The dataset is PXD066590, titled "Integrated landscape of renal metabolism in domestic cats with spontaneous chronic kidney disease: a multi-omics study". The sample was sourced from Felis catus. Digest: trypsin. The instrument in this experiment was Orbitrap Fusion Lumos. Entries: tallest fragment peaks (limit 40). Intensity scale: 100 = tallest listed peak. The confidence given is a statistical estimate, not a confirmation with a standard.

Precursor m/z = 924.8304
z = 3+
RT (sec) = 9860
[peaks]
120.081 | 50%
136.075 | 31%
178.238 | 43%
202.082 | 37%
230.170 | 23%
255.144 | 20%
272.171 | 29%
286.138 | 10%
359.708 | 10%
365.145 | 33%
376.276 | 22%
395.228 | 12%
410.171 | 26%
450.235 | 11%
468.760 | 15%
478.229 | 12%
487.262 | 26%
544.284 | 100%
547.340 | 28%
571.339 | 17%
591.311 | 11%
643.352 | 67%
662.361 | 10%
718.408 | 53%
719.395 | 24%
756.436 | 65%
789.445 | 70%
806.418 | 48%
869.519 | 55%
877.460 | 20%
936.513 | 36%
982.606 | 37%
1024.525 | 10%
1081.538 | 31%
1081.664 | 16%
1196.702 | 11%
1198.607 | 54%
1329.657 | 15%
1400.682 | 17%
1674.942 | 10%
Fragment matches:
136.08 → imm(Y)
202.08 → b2+
255.14 → y2-NH3+
272.17 → y2+
286.14 → internal GVE
365.15 → b3+
450.24 → a4+
478.23 → b4+
487.26 → y4+
544.28 → y5+
591.31 → b5+
643.35 → y6+
756.44 → y7+
869.52 → y8+
982.61 → y9+
1081.66 → y10+
1196.70 → y11+
Sequence: SNYLLNTTIAGVEEADVLLLVGTNPR
Estimated probability: 99%
Mods: none
Molecular formula: C122H202N32O41
Precursor mass error: -0.4 ppm
Backbone bonds with an ion: 13 of 25
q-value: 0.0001
Protein's organism: Felis catus
Precursor neutral mass: 2771.469 Da